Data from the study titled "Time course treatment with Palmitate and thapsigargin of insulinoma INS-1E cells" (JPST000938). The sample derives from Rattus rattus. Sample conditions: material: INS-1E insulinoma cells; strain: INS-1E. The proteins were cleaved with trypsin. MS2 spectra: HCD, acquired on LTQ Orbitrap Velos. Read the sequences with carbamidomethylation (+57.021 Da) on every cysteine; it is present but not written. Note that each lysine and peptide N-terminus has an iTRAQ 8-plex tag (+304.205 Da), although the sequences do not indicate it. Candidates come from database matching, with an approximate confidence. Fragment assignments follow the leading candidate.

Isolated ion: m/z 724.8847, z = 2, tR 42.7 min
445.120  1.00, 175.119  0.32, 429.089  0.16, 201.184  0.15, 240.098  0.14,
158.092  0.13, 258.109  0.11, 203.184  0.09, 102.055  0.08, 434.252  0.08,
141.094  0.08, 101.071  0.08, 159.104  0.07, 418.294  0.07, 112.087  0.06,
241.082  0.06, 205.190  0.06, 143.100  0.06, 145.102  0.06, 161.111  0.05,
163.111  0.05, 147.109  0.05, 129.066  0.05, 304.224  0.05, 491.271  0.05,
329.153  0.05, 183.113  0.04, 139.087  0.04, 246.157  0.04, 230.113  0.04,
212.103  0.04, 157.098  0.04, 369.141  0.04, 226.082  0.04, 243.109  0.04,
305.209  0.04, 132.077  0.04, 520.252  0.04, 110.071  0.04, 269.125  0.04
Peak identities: {"imm Q": 101.07, "imm E": 102.06, "imm R-NH3": 112.09, "y1-NH3+": 158.09, "y1+": 175.12, "whole tag": 305.21, "b1+": 418.29}
What it could be:
#1 LEQEVNQER: 0.85
Modified residues: only the fixed ones
Elemental formula: C53[13C]7H101N18[15N]O22
Theoretical neutral mass: 1447.7574 Da
Share of listed intensity explained: 21%
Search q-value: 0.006
Residues whose order the peaks leave open: E2-E8